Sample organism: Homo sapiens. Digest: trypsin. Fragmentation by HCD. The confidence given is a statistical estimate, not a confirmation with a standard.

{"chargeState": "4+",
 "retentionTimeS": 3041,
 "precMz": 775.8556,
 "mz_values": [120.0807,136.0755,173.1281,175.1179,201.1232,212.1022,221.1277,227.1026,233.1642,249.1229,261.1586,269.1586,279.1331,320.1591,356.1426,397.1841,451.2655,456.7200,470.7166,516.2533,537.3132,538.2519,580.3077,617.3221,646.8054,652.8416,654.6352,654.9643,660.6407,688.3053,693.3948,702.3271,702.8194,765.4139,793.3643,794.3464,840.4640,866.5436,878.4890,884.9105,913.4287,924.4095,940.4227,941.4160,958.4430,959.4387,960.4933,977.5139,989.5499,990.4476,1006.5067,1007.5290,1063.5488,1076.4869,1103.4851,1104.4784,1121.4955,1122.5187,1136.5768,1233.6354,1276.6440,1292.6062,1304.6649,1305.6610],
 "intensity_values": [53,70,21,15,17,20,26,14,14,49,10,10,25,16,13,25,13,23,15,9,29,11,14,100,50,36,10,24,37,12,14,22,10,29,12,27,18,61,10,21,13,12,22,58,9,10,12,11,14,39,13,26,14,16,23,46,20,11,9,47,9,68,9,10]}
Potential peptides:
* QPIGHYDFYPNGGSFQ[Deamidated]PGC[Carbamidomethyl]HFLELYR [fair]
* QPIGHYDFYPN[Deamidated]GGSFQPGC[Carbamidomethyl]HFLELYR [speculative]
The peaks do not settle the modification site.
Protein's organism: Homo sapiens
Fragment matches, taking the likeliest candidate:
136.0755	Imm-Y
941.4160	b8-NH3
120.0807	Imm-F
1104.4784	b9-NH3
990.4476	y17++
660.6407	y17+++
794.3464	b7-NH3
397.1841	b7-H2O++
1103.4851	b9-H2O
940.4227	b8-H2O
702.3271	y11-NH3++
884.9105	y15++
1121.4955	b9
840.4640	y6
470.7166	b8-H2O++
175.1179	y1
693.3948	y5
580.3077	y4
451.2655	y3
960.4933	y7-NH3
793.3643	b7-H2O
977.5139	y7
959.4387	b8 M+1
516.2533	b5-NH3
958.4430	b8